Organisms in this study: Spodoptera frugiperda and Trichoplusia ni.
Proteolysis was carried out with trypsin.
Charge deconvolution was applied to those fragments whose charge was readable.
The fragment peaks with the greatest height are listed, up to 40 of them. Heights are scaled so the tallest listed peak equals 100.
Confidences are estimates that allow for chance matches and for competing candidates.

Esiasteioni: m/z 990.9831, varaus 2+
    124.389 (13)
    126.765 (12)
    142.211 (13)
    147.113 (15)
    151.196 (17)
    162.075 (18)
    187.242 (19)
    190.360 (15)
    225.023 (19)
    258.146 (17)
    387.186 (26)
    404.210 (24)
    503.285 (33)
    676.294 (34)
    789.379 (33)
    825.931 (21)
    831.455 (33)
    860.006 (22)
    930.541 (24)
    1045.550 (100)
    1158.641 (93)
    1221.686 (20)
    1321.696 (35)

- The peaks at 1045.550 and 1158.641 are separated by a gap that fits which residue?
  A gap of 113.091 fits leucine or isoleucine (L/I), residue mass 113.084.

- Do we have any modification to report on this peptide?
  Modifications to report: none.

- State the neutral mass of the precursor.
  The expression (m/z − 1.00728) × 2 evaluates to 1979.952 Da.

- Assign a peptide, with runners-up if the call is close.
  1) LGMDENYIDVTNLVQEK	0.99

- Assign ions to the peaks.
    147.113 y1
  258.146 y2-H2O
  387.186 y3-NH3
  404.210 y3
  503.285 y4
  831.455 y7
  930.541 y8
  1045.550 y9
  1158.641 y10
  1321.696 y11

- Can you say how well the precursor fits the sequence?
  That is an error of +0.3 ppm, since the calculated m/z is 990.9828.